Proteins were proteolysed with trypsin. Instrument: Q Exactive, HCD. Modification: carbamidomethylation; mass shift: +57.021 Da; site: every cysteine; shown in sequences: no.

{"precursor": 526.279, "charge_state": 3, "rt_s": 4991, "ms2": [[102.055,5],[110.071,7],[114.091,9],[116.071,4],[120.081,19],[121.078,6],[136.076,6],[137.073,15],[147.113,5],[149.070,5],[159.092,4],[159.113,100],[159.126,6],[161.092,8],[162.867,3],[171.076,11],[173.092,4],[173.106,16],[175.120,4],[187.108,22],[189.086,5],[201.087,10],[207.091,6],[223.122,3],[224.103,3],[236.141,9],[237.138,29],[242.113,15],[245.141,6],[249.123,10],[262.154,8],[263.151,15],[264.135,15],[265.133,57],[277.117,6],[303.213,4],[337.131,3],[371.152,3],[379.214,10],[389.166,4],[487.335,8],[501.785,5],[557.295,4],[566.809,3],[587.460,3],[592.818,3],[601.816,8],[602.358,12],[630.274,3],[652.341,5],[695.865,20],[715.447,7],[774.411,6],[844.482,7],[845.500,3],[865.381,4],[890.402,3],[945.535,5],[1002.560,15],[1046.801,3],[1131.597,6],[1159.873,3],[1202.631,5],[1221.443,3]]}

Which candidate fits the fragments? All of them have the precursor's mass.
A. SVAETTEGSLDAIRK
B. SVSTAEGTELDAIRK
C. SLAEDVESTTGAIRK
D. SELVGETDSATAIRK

B. Compare the matched b and y ions: 7 for A, 15 for B, 3 for C and 3 for D.

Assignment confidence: 0.99
What each peak is:
102.055	E immonium
147.113	y1
159.113	a2
187.108	b2
303.213	y2
389.166	STAE internal
487.335	y4
501.785	y9 2+
557.295	y10-H2O 2+
592.818	y11-H2O 2+
601.816	y11 2+
602.358	y5
652.341	y12 2+
695.865	y13 2+
715.447	y6
844.482	y7
945.535	y8
1002.560	y9
1131.597	y10
1202.631	y11